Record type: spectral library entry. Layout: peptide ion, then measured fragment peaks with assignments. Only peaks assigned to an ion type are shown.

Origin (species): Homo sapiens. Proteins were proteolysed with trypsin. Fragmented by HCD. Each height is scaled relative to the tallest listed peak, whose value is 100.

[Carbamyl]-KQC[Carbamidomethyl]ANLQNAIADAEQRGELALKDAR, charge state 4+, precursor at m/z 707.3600
228.13: 8 [int NL] | 242.15: 5 [int LQ] | 243.11: 6 [int QN] | 246.16: 100 [y2] | 328.20: 4 [y6-18^2+] |
361.18: 6 [y3] | 379.69: 8 [b6^2+] | 492.22: 8 [b8-17^2+] | 500.73: 10 [b8^2+] | 527.74: 10 [b9-17^2+] |
531.24: 8 [b4] | 536.25: 15 [b9^2+] | 602.36: 5 [y5] | 628.25: 13 [b5-17] | 628.86: 15 [y11^2+] |
645.28: 20 [b5] | 673.40: 8 [y6] | 693.38: 5 [y12^2+] | 728.90: 47 [y13^2+] | 741.34: 10 [b6-17] |
758.36: 9 [b6] | 786.41: 31 [y14^2+] | 813.41: 7 [y15-17^2+] | 821.93: 98 [y15^2+] | 869.40: 5 [b7-17] |
878.47: 50 [y16^2+] | 886.43: 6 [b7] | 913.99: 19 [y17^2+] | 962.50: 6 [y18-17^2+] | 971.01: 31 [y18^2+] |
1026.53: 7 [y19-17^2+] | 1035.04: 6 [y19^2+] | 1054.48: 7 [b9-17] | 1071.50: 5 [b9] | 1139.59: 5 [y21-18^2+]
Estimated probability: 99%

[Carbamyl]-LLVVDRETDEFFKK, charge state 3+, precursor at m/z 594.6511
147.11: 12 [y1] | 157.10: 35 [b1] | 270.18: 26 [b2] | 275.21: 11 [y2] | 422.28: 5 [y3] |
600.30: 10 [y9^2+] | 657.82: 13 [y10^2+] | 698.38: 13 [y5] | 707.35: 68 [y11^2+] | 747.88: 6 [y12-18^2+] |
748.39: 6 [y12-18^2+ 13C] | 756.89: 100 [y12^2+]
Estimated probability: 99%

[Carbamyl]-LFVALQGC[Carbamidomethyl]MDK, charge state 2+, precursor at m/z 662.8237
120.08: 59 [imm F] | 129.10: 55 [a1] | 130.09: 9 [y1-17] | 143.12: 10 [int VA-28] | 147.11: 21 [y1] |
157.10: 50 [b1] | 171.11: 13 [int VA] | 185.13: 5 [int AL] | 218.06: 10 [int GC[Carbamidomethyl]] | 219.15: 14 [int FV-28] |
242.15: 9 [int LQ] | 244.13: 6 [y2-18] | 247.14: 11 [int FV] | 262.14: 22 [y2] | 304.17: 100 [b2] |
313.19: 6 [int ALQ] | 318.18: 14 [int FVA] | 346.12: 7 [int QGC[Carbamidomethyl]] | 393.18: 17 [y3] | 403.23: 50 [b3] |
407.11: 5 [int C[Carbamidomethyl]MD] | 464.13: 6 [int GC[Carbamidomethyl]MD] | 474.27: 18 [b4] | 477.16: 5 [int QGC[Carbamidomethyl]M] | 553.21: 11 [y4] |
610.23: 61 [y5] | 720.28: 10 [y6-18] | 721.26: 32 [y6-17] | 738.29: 21 [y6] | 851.38: 44 [y7] |
905.39: 6 [y8-17] | 922.41: 73 [y8] | 1021.48: 25 [y9] | 1168.56: 7 [y10]
Estimated probability: 99%

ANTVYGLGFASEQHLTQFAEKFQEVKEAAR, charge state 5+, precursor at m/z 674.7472
120.08: 28 [imm F] | 136.08: 40 [imm Y] | 143.12: 17 [int GL-28] | 169.06: 12 [b2-17] | 171.11: 11 [int GL] |
173.13: 19 [int TV-28] | 177.10: 15 [int GF-28] | 186.09: 38 [b2] | 201.12: 10 [int TV] | 205.10: 8 [int GF] |
221.09: 22 [int YG] | 269.13: 43 [b3-18] | 287.14: 39 [b3] | 320.16: 9 [int VYG] | 368.19: 23 [b4-18] |
386.21: 7 [b4] | 446.24: 11 [y4] | 574.34: 12 [y5] | 603.34: 15 [y10^2+] | 667.86: 8 [y11^2+] |
668.36: 11 [y11^2+ 13C] | 678.03: 8 [y17^3+] | 678.36: 11 [y17^3+ 13C] | 703.38: 10 [y12^2+] | 758.39: 8 [b8-18] |
776.91: 13 [y13^2+] | 792.74: 40 [y20^3+] | 802.44: 9 [y7] | 816.42: 71 [y21^3+] | 865.44: 26 [y22^3+] |
884.45: 100 [y23^3+] | 891.47: 25 [y15^2+] | 930.50: 11 [y8] | 941.16: 27 [y25^3+] | 941.48: 61 [y25^3+ 13C] |
948.00: 14 [y16^2+] | 995.51: 12 [y26^3+] | 1016.54: 15 [y17^2+] | 1077.57: 16 [y9] | 1080.56: 8 [y18^2+]
Estimated probability: 99%